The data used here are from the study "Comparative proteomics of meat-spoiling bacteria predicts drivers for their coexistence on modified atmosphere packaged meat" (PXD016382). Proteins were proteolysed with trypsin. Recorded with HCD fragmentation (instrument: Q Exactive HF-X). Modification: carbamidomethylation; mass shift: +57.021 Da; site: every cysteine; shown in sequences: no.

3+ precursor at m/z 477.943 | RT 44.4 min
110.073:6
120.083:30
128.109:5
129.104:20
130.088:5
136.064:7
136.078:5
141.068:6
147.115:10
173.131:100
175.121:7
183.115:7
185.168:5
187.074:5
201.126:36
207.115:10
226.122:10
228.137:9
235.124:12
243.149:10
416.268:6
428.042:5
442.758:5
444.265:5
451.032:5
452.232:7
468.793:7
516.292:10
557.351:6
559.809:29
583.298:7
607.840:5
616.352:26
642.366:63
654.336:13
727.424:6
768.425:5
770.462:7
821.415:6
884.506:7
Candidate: SILSFNKPEGAIR (99%)
Monoisotopic mass: 1430.7882 Da | Bond coverage: 8 of 12 | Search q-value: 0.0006 | Observed mass: 1430.807 Da | Order not shown by the fragments: S1-I2, P8-E9, G10-I12
Interpreted peaks: F immonium (120.083), a2 (173.131), y1 (175.121), b2-H2O (183.115), int EG (187.074), b2 (201.126), int NK (243.149), y4 (416.268), y8(2+) (442.758), y9(2+) (516.292), y10(2+) (559.809), y11-NH3(2+) (607.840), y11(2+) (616.352), y6 (642.366), y7 (770.462), y8 (884.506)